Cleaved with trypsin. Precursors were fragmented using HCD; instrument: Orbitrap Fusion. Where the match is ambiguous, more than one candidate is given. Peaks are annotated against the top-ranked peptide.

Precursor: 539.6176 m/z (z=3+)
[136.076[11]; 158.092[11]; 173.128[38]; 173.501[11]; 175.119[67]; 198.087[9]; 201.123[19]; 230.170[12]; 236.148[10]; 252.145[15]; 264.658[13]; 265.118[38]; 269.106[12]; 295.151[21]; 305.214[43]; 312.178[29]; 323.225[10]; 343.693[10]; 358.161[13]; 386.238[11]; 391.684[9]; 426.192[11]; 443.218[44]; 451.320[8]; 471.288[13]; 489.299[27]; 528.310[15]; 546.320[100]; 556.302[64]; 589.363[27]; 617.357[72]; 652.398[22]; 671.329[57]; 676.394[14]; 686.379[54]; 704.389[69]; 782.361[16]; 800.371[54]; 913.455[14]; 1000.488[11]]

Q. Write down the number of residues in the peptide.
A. It has 10 residues.

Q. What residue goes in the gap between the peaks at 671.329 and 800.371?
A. Difference 129.042, in line with glutamate (E) (residue mass 129.043).

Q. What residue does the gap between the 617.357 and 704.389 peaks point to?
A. gap=87.032; residue=serine (S); residue mass=87.032

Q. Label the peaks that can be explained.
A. imm(Y) (136.076), y1-NH3 (158.092), int. SI-CO (173.128), y1 (175.119), int. SI (201.123), cleaved tag (305.214), y5-H2O++ (391.684), a3 (589.363), b3 (617.357), y4 (671.329), a4 (676.394), b4-H2O (686.379), b4 (704.389), y5-H2O (782.361), y5 (800.371), y6 (913.455), y7 (1000.488)

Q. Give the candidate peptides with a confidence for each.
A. [TMTpro]-NPTSIEYWFR
Confidence: 0.95